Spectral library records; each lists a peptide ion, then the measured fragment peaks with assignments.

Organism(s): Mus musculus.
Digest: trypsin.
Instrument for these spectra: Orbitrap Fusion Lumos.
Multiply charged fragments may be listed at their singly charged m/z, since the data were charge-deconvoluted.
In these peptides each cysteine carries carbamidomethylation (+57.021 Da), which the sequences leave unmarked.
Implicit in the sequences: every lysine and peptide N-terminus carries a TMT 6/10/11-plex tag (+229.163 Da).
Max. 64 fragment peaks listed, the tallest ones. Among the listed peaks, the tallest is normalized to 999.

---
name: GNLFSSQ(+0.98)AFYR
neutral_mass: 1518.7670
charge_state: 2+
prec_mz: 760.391
peaks:
  120.081: 37  # immonium F
  136.076: 42  # immonium Y
  158.092: 13  # y1-NH3
  175.119: 73  # y1
  206.092: 14
  230.170: 108  # whole tag
  248.181: 12
  259.197: 11  # a1
  283.145: 15
  287.192: 22  # b1
  321.156: 33  # y2-NH3
  376.277: 21
  400.220: 10
  401.236: 25  # b2
  440.768: 13
  486.324: 33  # a3
  514.320: 52  # b3
  529.827: 11
  556.288: 86  # y4
  586.368: 23
  627.366: 13
  633.394: 18  # a4
  661.388: 46  # b4
  667.902: 16
  704.925: 24
  710.667: 11
  727.493: 30
  730.410: 13  # b5-H2O
  740.454: 14
  748.420: 35  # b5
  772.362: 17  # y6
  817.443: 15  # b6-H2O
  835.452: 30  # b6
  859.393: 37  # y7
  936.502: 37  # a7
  964.495: 70  # b7
  1006.463: 44  # y8
  1007.543: 19  # a8
  1035.532: 128  # b8
  1119.551: 11  # y9
  1154.602: 21  # a9
  1182.602: 43  # b9
  1233.593: 21  # y10
  1290.613: 38
  1344.625: 29
  1347.641: 18
  1362.648: 486
  1421.172: 15
  1501.754: 22
  1519.777: 999  # parent
Est. probability: 99%

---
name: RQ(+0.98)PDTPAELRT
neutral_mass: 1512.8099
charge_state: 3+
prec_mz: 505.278
peaks:
  102.055: 24  # y1-H2O
  112.087: 12  # immonium R-NH3
  115.087: 22
  172.629: 13
  175.119: 42
  193.640: 42  # b1++
  230.171: 71  # whole tag
  244.164: 116
  253.167: 37
  258.162: 102  # b2++
  259.141: 28  # y2-NH3
  276.169: 12  # y2
  288.204: 79
  293.172: 22
  298.141: 26  # internal PAE
  315.202: 13
  332.685: 18
  343.697: 69  # y6++
  363.700: 17
  369.246: 19
  376.277: 33
  389.253: 152  # y3
  392.713: 16
  414.726: 65  # b5++
  441.241: 24
  456.595: 14
  456.923: 36
  470.295: 17
  484.612: 12
  484.777: 14
  487.329: 19
  488.313: 27
  493.601: 17
  498.290: 163  # b2-NH3
  498.772: 47  # b7++
  518.295: 36  # y4
  585.338: 55
  587.326: 13
  589.334: 109  # y5
  619.835: 13  # b9++
  627.829: 13
  642.360: 48
  655.412: 220
  668.375: 14  # y6-H2O
  686.387: 368  # y6
  710.371: 150  # b4-NH3
  727.398: 999  # b4
  743.409: 145
  770.409: 18  # y7-NH3
  787.435: 343  # y7
  811.419: 46  # b5-NH3
  850.466: 43
  852.462: 33
  854.480: 25
  999.514: 75  # y9
  1008.602: 94
  1097.585: 117  # a8
  1125.580: 394  # b8
  1356.696: 44
  1394.767: 85  # b10
  1412.777: 548
  1469.801: 107
  1495.812: 121
  1513.828: 734  # parent
Est. probability: 99%